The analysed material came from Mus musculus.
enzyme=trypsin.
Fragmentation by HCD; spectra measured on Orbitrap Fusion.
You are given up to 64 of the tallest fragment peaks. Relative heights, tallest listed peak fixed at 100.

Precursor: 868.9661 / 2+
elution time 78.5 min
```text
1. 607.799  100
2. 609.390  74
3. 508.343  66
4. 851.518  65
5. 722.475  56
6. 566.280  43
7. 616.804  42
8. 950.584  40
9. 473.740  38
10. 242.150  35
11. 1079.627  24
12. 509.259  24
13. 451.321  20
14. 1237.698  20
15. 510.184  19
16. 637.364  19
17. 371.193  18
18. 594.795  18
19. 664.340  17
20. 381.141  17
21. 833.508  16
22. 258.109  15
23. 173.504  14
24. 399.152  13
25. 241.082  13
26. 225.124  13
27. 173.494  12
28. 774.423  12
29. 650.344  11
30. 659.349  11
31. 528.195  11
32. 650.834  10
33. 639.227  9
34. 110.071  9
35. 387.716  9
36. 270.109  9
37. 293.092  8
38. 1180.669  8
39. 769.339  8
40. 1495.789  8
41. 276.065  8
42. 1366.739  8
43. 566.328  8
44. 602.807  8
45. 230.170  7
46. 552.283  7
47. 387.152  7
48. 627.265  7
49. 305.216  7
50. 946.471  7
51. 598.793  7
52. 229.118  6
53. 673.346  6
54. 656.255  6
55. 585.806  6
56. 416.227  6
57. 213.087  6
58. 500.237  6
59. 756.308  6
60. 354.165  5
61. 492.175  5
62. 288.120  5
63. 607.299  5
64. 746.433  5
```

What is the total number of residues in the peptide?
13 amino acid residues.

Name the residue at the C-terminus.
Lysine, i.e. K.

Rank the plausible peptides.
IQEEGTEVELTGK[TMTpro]
ID confidence: 0.99
Other contenders: -

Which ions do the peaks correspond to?
b2-NH3 = 225.124 | int. EV = 229.118 | b2 = 242.150 | int. QE = 258.109 | int. EGT-H2O = 270.109 | int. EGT = 288.120 | tag ion = 305.216 | b3-NH3 = 354.165 | b3 = 371.193 | int. QEE = 387.152 | y1 = 451.321 | b4 = 500.237 | y2 = 508.343 | y3 = 609.390 | y4 = 722.475 | b7-H2O = 769.339 | y5-H2O = 833.508 | y5 = 851.518 | y6 = 950.584 | y7 = 1079.627 | y8 = 1180.669 | y9 = 1237.698 | y10 = 1366.739 | y11 = 1495.789

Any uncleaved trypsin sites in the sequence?
The peptide contains none.

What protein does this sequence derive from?
Alpha-2-macroglobulin (A2M, Q7SIH1, Bos taurus), residues 326 to 338.

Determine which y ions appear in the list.
y1, y2, y3, y4, y5, y6, y7, y8, y9, y10 and y11.

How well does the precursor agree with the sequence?
That is an error of +0.7 ppm, since the calculated m/z is 868.9655.